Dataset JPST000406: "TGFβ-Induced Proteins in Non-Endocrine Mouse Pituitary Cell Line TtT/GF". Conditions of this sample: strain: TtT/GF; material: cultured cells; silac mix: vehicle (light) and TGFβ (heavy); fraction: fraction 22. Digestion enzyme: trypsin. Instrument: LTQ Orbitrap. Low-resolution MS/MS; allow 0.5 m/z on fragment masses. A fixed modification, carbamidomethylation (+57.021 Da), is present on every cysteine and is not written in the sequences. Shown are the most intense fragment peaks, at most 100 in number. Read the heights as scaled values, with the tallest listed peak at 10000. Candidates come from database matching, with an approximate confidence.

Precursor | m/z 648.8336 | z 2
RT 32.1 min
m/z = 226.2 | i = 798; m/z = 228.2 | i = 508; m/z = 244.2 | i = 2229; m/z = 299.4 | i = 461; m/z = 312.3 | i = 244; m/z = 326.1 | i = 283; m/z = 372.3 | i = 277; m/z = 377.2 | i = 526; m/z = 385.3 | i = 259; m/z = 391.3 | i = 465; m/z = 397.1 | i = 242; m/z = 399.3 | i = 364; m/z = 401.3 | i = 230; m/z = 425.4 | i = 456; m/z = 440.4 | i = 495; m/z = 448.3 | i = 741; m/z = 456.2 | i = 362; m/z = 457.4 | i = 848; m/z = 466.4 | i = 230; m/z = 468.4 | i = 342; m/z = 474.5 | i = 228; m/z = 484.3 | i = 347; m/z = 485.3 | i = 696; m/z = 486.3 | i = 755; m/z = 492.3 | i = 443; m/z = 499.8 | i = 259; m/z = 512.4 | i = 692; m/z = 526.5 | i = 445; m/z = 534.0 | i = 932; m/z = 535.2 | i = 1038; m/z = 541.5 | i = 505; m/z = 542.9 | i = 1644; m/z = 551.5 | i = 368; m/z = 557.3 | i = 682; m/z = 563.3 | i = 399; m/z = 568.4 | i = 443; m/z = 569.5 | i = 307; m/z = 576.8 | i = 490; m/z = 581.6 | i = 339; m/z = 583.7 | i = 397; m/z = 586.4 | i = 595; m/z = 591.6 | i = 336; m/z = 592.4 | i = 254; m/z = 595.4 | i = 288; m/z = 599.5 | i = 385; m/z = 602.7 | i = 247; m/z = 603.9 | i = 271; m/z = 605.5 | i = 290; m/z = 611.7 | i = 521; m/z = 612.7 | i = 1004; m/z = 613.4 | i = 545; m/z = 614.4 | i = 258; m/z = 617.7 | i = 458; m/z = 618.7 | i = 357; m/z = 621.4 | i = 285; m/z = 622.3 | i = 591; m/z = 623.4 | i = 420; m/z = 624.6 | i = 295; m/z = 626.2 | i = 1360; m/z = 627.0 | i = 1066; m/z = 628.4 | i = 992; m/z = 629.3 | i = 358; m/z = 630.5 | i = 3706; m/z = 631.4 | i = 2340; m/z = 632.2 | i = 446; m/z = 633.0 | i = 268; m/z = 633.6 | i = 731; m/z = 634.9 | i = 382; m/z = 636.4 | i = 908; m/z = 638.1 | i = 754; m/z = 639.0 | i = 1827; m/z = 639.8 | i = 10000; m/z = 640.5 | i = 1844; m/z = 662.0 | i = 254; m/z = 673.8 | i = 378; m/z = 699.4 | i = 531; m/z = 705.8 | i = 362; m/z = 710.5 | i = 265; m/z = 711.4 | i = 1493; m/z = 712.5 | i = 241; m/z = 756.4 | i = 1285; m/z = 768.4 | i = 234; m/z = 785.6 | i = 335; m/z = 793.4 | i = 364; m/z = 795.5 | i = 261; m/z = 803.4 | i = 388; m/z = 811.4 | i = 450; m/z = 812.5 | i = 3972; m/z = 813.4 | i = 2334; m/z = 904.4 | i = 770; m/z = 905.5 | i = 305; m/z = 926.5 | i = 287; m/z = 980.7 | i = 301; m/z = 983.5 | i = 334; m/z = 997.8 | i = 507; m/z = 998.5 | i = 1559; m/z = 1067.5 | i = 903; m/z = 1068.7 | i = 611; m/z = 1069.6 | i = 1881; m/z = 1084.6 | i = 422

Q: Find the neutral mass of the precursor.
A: Computed: 1295.653 Da. Method: (m/z − 1.00728) × 2.

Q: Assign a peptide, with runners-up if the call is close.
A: INAWTAQSNSAK[+6.0201]
Probability: 0.99

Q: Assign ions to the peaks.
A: parent-H2O++ = 639.8; y8+ = 812.5; y8+ M+1 = 813.4; y10+ = 1069.6; y9+ = 998.5; y7+ = 711.4; y10++ = 535.2; a4+ = 457.4; b4+ = 485.3; y5+ = 512.4; b5+ = 586.4; y6-H2O+ = 622.3; b2+ = 228.2; y4+ = 425.4; y8-NH3+ = 795.5; y7+ M+1 = 712.5; b7-NH3+ = 768.4

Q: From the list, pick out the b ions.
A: b2, b4 and b5.

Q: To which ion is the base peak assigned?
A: At m/z 639.8 the ion is parent-H2O++, which denotes the whole peptide after loss of water.

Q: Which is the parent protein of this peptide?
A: Lactadherin (Mfge8, P21956), residues 353 to 364.

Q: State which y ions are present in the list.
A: y4, y5, y7, y8, y9 and y10.